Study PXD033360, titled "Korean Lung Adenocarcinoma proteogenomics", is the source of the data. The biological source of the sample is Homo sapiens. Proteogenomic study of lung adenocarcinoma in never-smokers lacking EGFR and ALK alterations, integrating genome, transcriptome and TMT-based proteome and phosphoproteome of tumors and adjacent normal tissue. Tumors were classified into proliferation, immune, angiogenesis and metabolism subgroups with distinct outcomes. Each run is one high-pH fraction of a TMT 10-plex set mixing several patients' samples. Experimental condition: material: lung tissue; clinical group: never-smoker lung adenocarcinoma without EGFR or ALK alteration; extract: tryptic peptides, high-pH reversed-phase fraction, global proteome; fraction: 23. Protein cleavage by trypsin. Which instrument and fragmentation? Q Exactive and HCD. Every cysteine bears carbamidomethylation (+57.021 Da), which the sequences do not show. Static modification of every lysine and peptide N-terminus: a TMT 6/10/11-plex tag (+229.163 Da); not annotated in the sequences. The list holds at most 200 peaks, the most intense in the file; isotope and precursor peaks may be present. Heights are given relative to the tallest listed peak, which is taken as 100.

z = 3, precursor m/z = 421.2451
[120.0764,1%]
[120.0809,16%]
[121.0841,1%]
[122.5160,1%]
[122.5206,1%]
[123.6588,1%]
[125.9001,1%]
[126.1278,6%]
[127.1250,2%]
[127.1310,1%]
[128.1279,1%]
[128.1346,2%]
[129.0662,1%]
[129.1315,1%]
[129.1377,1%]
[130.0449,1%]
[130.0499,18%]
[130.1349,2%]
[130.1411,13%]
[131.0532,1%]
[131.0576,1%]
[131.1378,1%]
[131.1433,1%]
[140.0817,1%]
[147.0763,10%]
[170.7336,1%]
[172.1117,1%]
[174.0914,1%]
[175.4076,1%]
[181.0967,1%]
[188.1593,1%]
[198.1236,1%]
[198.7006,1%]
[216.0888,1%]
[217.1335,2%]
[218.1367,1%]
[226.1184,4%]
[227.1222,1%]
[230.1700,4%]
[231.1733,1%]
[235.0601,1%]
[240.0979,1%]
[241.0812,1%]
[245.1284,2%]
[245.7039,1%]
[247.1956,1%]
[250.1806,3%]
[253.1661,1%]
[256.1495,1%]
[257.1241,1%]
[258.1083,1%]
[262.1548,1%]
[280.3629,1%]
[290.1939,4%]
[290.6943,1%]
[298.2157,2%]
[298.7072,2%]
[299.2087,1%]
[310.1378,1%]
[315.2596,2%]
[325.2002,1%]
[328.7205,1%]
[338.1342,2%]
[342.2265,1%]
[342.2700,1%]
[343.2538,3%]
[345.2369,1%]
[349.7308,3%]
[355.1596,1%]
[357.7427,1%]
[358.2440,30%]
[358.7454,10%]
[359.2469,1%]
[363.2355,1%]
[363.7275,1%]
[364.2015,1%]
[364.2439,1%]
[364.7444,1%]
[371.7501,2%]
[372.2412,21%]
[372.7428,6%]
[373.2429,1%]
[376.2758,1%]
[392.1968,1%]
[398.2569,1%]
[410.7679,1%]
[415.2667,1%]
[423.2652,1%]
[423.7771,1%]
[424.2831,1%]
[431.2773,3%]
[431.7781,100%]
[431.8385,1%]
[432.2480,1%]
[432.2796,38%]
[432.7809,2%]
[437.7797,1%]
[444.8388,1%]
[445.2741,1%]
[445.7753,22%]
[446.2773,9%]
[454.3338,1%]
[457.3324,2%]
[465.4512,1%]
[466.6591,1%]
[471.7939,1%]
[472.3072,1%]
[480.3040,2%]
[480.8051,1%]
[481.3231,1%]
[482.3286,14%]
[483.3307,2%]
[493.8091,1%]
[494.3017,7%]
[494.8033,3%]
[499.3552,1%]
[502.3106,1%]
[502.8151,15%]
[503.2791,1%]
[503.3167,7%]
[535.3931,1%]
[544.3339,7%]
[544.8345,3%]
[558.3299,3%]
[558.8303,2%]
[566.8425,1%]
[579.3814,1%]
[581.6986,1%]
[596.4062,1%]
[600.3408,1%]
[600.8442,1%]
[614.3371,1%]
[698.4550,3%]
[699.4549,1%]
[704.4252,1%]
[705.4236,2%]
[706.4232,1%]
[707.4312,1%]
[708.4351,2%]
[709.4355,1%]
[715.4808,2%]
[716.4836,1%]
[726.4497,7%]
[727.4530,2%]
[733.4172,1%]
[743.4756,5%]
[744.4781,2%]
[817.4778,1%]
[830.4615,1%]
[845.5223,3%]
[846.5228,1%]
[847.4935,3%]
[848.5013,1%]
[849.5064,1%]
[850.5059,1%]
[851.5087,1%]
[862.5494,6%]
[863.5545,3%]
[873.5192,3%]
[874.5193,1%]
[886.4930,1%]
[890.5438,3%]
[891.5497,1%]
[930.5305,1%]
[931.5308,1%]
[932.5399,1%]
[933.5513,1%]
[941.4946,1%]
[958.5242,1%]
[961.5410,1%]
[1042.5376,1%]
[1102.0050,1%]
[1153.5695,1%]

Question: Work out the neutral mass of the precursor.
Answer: M = (m/z − 1.00728) × 3 = 1260.713 Da.

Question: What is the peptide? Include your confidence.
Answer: IRPFFPQQ
P(correct): 0.99
Close rivals: n/a

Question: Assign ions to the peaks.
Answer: 445.7753 [b5++] | 372.2412 [b4++] | 120.0809 [F immonium] | 482.3286 [b2-NH3] | 130.1411 [reporter] | 147.0763 [y1] | 446.2773 [b5++ isotope] | 726.4497 [b4-NH3] | 494.3017 [b6++] | 862.5494 [a5] | 372.7428 [b4++ isotope] | 126.1278 [reporter] | 743.4756 [b4] | 230.1700 [tag ion] | 290.1939 [b3-NH3++] | 890.5438 [b5] | 250.1806 [b2++] | 343.2538 [b1] | 873.5192 [b5-NH3] | 494.8033 [b6++ isotope] | 558.3299 [b7++] | 863.5545 [a5 isotope] | 558.8303 [b7++ isotope] | 127.1250 [reporter] | 715.4808 [a4] | 727.4530 [b4-NH3 isotope] | 128.1346 [reporter] | 130.1349 [reporter] | 483.3307 [b2-NH3 isotope] | 298.7072 [b3++] | 744.4781 [b4 isotope] | 315.2596 [a1] | 128.1279 [reporter] | 874.5193 [b5-NH3 isotope] | 499.3552 [b2] | 127.1310 [reporter] | 579.3814 [b3-NH3] | 131.1378 [reporter] | 596.4062 [b3] | 129.1377 [reporter] | 392.1968 [PFF internal] | 290.6943 [b3-NH3++ isotope] | 891.5497 [b5 isotope] | 121.0841 [F immonium isotope] | 716.4836 [a4 isotope] | 129.1315 [reporter] | 257.1241 [y2-H2O] | 355.1596 [y3-NH3] | 363.2355 [b4-H2O++] | 373.2429 [b4++ 2nd isotope] | 299.2087 [b3++ isotope] | 258.1083 [y2-NH3] | 363.7275 [b4-NH3++] | 231.1733 [tag ion isotope] | 129.0662 [y1-H2O] | 131.1433 [reporter]

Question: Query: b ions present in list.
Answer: b1, b2, b3, b4, b5, b6 and b7.

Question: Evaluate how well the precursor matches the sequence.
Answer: The theoretical value, m/z 421.2467, yields a relative error of -3.7 ppm.

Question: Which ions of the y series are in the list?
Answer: y1.

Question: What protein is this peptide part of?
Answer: Fibrinogen beta chain (FGB, P02675), residues 484 to 491.